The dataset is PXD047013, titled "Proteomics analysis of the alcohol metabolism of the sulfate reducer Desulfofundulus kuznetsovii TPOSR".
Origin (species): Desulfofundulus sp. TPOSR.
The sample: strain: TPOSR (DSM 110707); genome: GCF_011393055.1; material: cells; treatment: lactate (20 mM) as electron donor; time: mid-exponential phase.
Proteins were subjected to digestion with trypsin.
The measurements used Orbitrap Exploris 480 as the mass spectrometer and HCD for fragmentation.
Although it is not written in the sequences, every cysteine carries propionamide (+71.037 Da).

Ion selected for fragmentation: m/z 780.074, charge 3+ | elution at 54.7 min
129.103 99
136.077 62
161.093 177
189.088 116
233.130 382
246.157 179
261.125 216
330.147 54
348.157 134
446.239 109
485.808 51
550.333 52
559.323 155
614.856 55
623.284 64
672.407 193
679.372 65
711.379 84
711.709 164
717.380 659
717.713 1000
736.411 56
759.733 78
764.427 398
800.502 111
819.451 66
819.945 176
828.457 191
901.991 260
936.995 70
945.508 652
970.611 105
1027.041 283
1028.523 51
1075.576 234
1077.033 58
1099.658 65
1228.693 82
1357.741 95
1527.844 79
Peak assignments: 246.157 -> y2 +AR, 446.239 -> y4 +AE, 559.323 -> y5 +L, 672.407 -> y6 +L, 800.502 -> y7 +K, 970.611 -> y9 +GL, 485.808 -> y9^2+, 1099.658 -> y10 +E, 550.333 -> y10^2+, 1228.693 -> y11 +E, 614.856 -> y11^2+, 1357.741 -> y12 +E, 679.372 -> y12^2+, 1527.844 -> y14 +GL, 764.427 -> y14^2+, 828.457 -> y15^2+ +Q, 901.991 -> y16^2+ +F, 945.508 -> y17^2+ +S, 1027.041 -> y18^2+ +Y, 1075.576 -> y19^2+ +P, 717.380 -> y19^3+, 189.088 -> b2 +TS, 819.451 -> y15-H2O^2+, 819.945 -> y15-NH3^2+, 936.995 -> y17-NH3^2+, 161.093 -> a2, 233.130 -> internal PY-CO, 261.125 -> internal PY, 330.147 -> internal SPY-H2O, 348.157 -> internal SPY, 623.284 -> internal PYSFQ, 136.077 -> imm Y, 717.713 -> y19^3+ isotope
Putative IDs:
1) TSPYSFQGLEEEGLKLLAEAR [secure, 99%]
Chemical formula: C104H164N26O35
Bond coverage: 15 of 20
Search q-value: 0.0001
Observed mass: 2337.200 Da
Residues whose order the peaks leave open: T1-S2, G8-L9, G13-L14, A18-E19, A20-R21